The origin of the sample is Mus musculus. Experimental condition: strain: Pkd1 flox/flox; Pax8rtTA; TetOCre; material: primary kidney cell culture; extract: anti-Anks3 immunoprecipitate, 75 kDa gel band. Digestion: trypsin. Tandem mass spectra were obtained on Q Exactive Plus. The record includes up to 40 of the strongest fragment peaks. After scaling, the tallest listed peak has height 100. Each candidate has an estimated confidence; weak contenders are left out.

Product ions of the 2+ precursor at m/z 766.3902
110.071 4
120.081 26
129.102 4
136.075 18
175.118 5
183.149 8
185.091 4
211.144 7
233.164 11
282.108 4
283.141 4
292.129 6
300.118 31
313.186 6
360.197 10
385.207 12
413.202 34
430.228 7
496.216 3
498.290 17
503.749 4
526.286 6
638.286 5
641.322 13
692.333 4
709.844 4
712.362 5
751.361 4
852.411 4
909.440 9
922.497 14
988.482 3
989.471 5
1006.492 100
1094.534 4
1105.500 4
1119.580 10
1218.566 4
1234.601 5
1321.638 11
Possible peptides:
- LPSDLPGTLYDANR (prob. 0.99)
Modified residues: none
Monoisotopic mass: 1530.7678 Da
Intensity explained: 72%
Bond coverage: 10 of 13
Order not shown by the fragments: T8-L9, Y10-D11, A12-N13
Ion assignments:
imm(Y)	136.075
y1	175.118
a2	183.149
internal PS	185.091
b2	211.144
internal PSD-18	282.108
internal PSD	300.118
y3	360.197
a4	385.207
b4	413.202
a5	498.290
y9^2	503.749
b5	526.286
y5	638.286
y13^2	709.844
y7	852.411
y8	909.440
y9-18	988.482
y9-17	989.471
y9	1006.492
y10	1119.580
y11	1234.601
y12	1321.638